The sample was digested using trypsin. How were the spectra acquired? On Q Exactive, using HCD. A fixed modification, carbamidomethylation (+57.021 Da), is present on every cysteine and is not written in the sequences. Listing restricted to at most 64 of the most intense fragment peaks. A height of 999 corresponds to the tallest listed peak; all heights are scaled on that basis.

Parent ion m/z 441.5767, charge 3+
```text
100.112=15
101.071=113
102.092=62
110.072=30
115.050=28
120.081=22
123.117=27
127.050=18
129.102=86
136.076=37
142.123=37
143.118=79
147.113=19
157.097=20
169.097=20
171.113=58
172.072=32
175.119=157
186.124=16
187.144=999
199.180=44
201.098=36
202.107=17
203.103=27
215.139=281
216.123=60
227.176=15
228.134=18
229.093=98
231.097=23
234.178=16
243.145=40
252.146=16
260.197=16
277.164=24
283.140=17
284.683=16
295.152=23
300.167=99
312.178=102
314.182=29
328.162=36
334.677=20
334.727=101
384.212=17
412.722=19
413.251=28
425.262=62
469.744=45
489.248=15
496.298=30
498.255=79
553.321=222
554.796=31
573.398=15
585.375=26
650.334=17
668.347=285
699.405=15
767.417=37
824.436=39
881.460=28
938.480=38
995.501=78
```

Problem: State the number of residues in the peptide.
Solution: The peptide has 14 residues.

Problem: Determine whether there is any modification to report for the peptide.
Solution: None.

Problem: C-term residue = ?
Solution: R, that is, arginine.

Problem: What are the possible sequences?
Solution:
1) TLLGGGGVDGAIHR, 99%

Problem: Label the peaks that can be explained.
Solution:
  110.07 immonium H
  115.05 int(GG)
  129.10 int(GV-CO)
  143.12 int(LG-CO)
  157.10 int(GV)
  171.11 int(LG)
  172.07 int(GGG)
  175.12 y1
  187.14 a2
  199.18 int(LL-CO)
  215.14 b2
  227.18 int(LL)
  228.13 int(LGG)
  229.09 int(GGGG)
  277.16 y5++
  295.15 y2-NH3
  312.18 y2
  334.68 y6++
  384.21 y7++
  412.72 y8++
  425.26 y3
  469.74 y10++
  489.25 y11-H2O++
  496.30 y4
  498.26 y11++
  553.32 y5
  554.80 y12++
  650.33 y6-H2O
  668.35 y6
  767.42 y7
  824.44 y8
  881.46 y9
  938.48 y10
  995.50 y11